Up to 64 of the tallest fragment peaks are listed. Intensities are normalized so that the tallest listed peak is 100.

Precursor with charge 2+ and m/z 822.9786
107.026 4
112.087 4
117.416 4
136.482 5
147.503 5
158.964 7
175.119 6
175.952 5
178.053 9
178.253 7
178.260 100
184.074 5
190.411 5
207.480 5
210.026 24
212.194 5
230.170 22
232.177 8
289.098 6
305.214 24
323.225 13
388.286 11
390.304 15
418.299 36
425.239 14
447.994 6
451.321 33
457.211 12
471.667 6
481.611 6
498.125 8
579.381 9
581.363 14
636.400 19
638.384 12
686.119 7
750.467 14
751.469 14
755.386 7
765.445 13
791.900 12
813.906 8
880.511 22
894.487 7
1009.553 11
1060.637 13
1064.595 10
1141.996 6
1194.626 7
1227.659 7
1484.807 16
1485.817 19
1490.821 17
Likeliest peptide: [+304.2071]-LYGLEEGQK[+304.2071], secure, 99%
Monoisotopic mass: 1643.9380 Da
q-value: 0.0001
Source protein: Coiled-coil domain-containing protein 141 (Ccdc141, E9Q8Q6)
Position in protein: 1080-1088
Protein's organism: Mus musculus
Measured neutral mass: 1643.943 Da
Peak identities: 418.299: b1, 451.321: y1, 305.214: tag ion, 880.511: b5, 636.400: y3, 390.304: a1, 581.363: b2, 751.469: b4, 765.445: y4, 638.384: b3, 1009.553: b6, 1064.595: y7, 579.381: y2, 1194.626: b8, 894.487: y5, 1227.659: y8

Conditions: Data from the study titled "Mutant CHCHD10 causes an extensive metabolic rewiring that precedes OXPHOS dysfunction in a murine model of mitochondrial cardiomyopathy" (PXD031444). This one is from Mus musculus. The sample: material: heart. Cleavage enzyme: trypsin. Acquired on Orbitrap Fusion Lumos with HCD.